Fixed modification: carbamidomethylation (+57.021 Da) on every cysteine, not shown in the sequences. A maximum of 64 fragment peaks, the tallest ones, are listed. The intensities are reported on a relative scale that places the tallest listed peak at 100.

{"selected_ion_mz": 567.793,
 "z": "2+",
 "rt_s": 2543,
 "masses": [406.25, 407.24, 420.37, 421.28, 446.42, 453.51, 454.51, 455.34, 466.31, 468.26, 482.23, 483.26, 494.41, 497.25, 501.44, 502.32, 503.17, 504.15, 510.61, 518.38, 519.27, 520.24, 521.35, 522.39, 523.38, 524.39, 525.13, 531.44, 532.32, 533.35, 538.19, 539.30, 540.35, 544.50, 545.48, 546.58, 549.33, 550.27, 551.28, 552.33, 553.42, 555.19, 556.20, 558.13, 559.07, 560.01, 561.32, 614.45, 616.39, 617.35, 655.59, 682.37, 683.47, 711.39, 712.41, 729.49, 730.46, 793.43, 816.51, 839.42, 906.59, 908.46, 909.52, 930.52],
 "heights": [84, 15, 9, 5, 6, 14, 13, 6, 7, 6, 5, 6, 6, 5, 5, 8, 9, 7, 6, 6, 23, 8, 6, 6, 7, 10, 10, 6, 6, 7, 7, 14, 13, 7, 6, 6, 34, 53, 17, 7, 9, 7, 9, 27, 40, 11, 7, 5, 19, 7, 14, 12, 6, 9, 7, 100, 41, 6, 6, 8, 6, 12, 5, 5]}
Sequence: ILPEYLSNW
Match confidence: 0.99
Elemental formula: C55H79N11O15
Share of listed intensity explained: 47%
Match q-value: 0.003
Measured neutral mass: 1133.571 Da
Specificity: one end was not made by the enzyme
Residues the ladder does not order: P3-E4
Marked peaks:
y3: 406.25
y3 M+1: 407.24
y4-NH3: 502.32
y4: 519.27
y4 M+1: 520.24
precursor-H2O++: 559.07
b5: 616.39
b5 M+1: 617.35
y5: 682.37
y5 M+1: 683.47
b6-H2O: 711.39
b6: 729.49
b6 M+1: 730.46
y6-H2O: 793.43
b7: 816.51
y7: 908.46
y7 M+1: 909.52
b8: 930.52

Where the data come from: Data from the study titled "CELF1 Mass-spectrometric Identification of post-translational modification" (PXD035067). Source species: Homo sapiens. Conditions of this sample: strain: MCF-10A; material: cells, GFP-CELF1 immunoprecipitate gel band; genotype: overexpression of GFP-tagged wild-type CELF1; extract: trypsin digest. The proteins were cleaved with trypsin. Setup: Orbitrap Fusion Lumos, CID. Fragment masses are of low resolution, good to about 0.5 m/z.